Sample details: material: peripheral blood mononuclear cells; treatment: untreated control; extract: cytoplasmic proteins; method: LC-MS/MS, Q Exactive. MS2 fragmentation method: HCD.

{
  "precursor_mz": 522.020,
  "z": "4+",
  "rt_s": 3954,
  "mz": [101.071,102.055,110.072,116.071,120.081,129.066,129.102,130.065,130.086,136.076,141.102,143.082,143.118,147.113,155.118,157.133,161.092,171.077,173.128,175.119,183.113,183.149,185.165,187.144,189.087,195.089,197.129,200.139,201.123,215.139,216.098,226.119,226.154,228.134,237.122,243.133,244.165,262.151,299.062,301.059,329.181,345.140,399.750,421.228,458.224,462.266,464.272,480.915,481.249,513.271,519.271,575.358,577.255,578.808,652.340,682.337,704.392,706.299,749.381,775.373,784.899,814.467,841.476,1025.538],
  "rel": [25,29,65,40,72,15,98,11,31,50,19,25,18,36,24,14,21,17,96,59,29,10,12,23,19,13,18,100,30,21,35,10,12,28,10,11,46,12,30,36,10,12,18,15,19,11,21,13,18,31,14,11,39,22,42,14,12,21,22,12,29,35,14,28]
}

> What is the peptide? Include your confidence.
STTNIAGHFNDESPLGLRR [99%]

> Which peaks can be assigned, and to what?
102.06 immonium E; 110.07 immonium H; 120.08 immonium F; 161.09 a2+; 171.08 b2-H2O+; 175.12 y1+; 189.09 b2+; 329.18 internal TNI; 399.75 y7++; 464.27 y8++; 480.92 y12+++; 481.25 y12+++ 13C; 513.27 y9-NH3++; 578.81 y10++; 652.34 y11++; 749.38 y13++; 784.90 y14++; 1025.54 y9-NH3+

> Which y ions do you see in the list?
y1, y7, y8, y10, y11, y12, y13 and y14.